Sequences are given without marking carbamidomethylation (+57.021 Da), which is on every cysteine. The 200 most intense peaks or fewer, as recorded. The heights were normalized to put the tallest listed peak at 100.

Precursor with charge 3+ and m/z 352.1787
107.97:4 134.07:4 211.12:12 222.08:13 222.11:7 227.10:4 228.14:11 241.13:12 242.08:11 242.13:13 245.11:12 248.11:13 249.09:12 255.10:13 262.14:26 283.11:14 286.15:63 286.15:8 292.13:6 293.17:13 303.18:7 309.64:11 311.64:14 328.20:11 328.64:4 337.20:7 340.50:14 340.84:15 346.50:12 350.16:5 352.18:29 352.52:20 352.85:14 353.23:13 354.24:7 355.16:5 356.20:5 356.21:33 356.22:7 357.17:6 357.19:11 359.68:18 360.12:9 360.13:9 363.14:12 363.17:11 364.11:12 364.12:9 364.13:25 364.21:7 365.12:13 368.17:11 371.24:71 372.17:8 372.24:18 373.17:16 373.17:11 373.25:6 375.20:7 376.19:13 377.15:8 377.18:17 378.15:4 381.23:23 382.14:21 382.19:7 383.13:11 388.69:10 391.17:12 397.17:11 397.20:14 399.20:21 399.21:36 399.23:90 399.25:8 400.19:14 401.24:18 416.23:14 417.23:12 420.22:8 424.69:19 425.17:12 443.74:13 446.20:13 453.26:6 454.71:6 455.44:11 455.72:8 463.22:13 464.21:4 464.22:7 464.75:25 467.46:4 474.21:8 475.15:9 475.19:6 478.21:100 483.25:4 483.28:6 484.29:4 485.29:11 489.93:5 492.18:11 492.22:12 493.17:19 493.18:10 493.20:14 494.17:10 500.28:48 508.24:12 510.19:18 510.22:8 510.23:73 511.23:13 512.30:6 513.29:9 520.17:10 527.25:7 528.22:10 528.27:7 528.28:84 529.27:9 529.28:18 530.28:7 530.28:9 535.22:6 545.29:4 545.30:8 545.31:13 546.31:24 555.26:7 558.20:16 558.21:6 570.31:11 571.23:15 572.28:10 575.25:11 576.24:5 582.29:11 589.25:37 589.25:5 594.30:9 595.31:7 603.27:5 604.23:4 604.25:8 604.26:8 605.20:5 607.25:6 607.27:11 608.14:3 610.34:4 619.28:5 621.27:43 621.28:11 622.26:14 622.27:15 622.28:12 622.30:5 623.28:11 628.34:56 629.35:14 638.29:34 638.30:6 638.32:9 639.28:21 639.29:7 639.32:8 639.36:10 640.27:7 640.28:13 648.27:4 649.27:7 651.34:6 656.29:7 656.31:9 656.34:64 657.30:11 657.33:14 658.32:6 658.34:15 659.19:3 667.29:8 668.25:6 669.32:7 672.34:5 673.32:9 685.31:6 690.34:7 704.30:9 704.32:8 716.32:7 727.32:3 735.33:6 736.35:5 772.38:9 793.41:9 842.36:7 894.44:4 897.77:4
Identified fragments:
ion	m/z
y2-NH3	245.11
y2	262.14
b2	286.15
parent-NH3^3	346.50
parent^3	352.18
a3	371.24
y6-H2O^2	376.19
b3-H2O	381.23
b6-NH3^2	388.69
b6^2	397.20
y3	399.20
b3	399.23
b7-NH3^2	446.20
b7^2	454.71
a4	500.28
int. EQHD	510.19
y4-NH3	510.23
y4-NH3 13C	511.23
y4	527.25
b4	528.28
b4 13C	529.28
b4 13C2	530.28
y5-H2O	638.29
b5-H2O	638.32
y5-NH3	639.28
y5	656.29
b5	656.34
Best candidate: REIEQHDK - highly likely
Modified residues: none; Matched intensity: 30%; Bond coverage: 6 of 7; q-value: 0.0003; Taxon: Candidatus Lokiarchaeum; Order not fixed by the main ion series: R1-E2

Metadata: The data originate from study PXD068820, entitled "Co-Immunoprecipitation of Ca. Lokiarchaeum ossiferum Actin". The sample was taken from Candidatus Lokiarchaeum ossiferum. Experimental condition: material: formaldehyde-crosslinked cell lysate; treatment: IgG beads (control); extract: immunoprecipitation, on-bead digest. Cleaved with trypsin. MS/MS acquired on timsTOF HT.